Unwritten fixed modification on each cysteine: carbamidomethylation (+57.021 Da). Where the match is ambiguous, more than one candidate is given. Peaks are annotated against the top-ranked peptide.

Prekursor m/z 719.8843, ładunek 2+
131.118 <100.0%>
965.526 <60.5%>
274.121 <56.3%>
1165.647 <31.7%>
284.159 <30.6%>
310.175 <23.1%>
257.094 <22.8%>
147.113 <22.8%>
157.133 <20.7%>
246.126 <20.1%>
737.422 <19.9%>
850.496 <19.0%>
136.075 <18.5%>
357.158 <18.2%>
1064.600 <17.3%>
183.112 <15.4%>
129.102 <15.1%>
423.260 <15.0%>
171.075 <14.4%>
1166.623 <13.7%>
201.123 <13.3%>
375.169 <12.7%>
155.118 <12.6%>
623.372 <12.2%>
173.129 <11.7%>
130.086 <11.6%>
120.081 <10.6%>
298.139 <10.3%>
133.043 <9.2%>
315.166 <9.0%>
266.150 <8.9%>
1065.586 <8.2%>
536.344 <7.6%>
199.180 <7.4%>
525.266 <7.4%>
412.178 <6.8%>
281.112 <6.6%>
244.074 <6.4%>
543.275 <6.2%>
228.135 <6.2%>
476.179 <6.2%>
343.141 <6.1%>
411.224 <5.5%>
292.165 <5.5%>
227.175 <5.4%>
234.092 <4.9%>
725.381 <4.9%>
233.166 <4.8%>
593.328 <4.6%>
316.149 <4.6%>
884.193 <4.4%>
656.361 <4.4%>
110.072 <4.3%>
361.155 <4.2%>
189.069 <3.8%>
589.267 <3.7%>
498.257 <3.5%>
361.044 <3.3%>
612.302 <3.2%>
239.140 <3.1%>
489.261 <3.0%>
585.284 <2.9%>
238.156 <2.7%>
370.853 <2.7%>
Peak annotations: {"y1": 147.113, "y2": 310.175, "y3": 423.260, "y4": 536.344, "y5": 623.372, "y6": 737.422, "y7": 850.496, "y8": 965.526, "y9": 1064.600, "y10": 1165.647, "b2": 274.121, "b3": 375.169, "b5": 589.267, "y1-H2O": 129.102, "y1-NH3": 130.086, "y2-H2O": 292.165, "b3-H2O": 357.158, "a2": 246.126, "int. TV-CO": 173.129, "int. TV-H2O": 183.112, "int. LL-CO": 199.180, "int. TV": 201.123, "int. LL": 227.175, "int. LN": 228.135, "int. TVD-H2O": 298.139, "int. LNS": 315.166, "int. TVD": 316.149, "int. CTV-H2O": 343.141, "int. CTV": 361.155, "int. CTVD": 476.179, "Imm-C(cam)": 133.043, "Imm-Y": 136.075}
Call: LCTVDLNSLLYK
Estimated confidence: 0.99
PTMs: only the fixed ones
Monoisotopic mass: 1437.7538 Da
Mass error: +0.2 ppm
Cleavages seen: 10 of 11
Protein: Trehalase (DASC09_040680, A0AAV5QPN1)
Location: 520-531
Observed mass: 1437.754 Da
Termini: one end was not made by the enzyme

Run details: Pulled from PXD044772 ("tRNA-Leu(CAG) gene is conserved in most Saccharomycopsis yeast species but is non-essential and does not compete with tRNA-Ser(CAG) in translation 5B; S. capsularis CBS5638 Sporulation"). The sample was obtained from Saccharomycopsis capsularis. The sample: strain: CBS5638; material: cells; treatment: sporulation; time: 24 days; medium: YM agar. The protease here was trypsin. These spectra were measured on Q Exactive. The peak lists were processed by MaxQuant, which moves fragments of known charge to their 1+ m/z.